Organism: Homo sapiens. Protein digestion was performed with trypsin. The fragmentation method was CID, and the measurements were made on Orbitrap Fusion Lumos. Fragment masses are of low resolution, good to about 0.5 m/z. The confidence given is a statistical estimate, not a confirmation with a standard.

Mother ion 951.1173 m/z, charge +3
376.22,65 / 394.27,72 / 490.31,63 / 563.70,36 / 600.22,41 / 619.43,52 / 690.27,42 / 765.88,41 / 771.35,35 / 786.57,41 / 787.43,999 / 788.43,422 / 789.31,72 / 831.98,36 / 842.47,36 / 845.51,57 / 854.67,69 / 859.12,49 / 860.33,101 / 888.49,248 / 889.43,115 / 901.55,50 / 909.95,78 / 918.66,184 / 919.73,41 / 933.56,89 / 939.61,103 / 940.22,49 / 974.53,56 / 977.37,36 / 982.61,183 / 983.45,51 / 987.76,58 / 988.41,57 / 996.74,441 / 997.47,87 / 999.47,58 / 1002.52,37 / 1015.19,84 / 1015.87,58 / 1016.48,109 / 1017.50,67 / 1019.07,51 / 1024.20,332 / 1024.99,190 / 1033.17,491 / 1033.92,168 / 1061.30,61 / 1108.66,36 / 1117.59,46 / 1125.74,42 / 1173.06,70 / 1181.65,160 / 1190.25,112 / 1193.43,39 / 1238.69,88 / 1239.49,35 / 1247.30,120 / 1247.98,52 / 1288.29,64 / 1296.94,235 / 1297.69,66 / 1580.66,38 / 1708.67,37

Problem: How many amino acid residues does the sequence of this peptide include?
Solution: 22 amino acid residues.

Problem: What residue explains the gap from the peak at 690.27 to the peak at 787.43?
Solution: That is a gap of 97.16, so it matches proline (P) (residue mass 97.05).

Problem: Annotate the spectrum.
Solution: 376.22 is y1 +K[+229.1629], 490.31 is y2 +N, 619.43 is y3 +E, 690.27 is y4 +A, 787.43 is y5 +P, 394.27 is y5++, 888.49 is y6 +T, 1016.48 is y7 +Q, 996.74 is y15++, 1061.30 is y16++ +E, 1125.74 is y17++ +E, 1247.30 is y19++ +DQ, 1296.94 is y20++ +V, 860.33 is b7, 1193.43 is b10 +PHV, 854.67 is b14++, 918.66 is b15++ +Q, 982.61 is b16++ +Q, 1033.17 is b17++ +T, 1181.65 is b20++ +PAE, 1238.69 is b21++ +N, 999.47 is y7-NH3, 845.51 is b14-H2O++, 1024.20 is b17-H2O++, 788.43 is y5 isotope, 889.43 is y6 isotope, 1017.50 is y7 isotope

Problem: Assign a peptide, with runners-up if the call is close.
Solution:
  MQVDQEEPHVEEQQQQTPAENK[+229.1629]: confident

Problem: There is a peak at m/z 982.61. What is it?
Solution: m/z 982.61, ion b16++, the first 16 residues (MQVDQEEPHVEEQQQQ), charge 2+.

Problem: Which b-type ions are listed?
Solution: b7, b10, b14, b15, b16, b17, b20 and b21.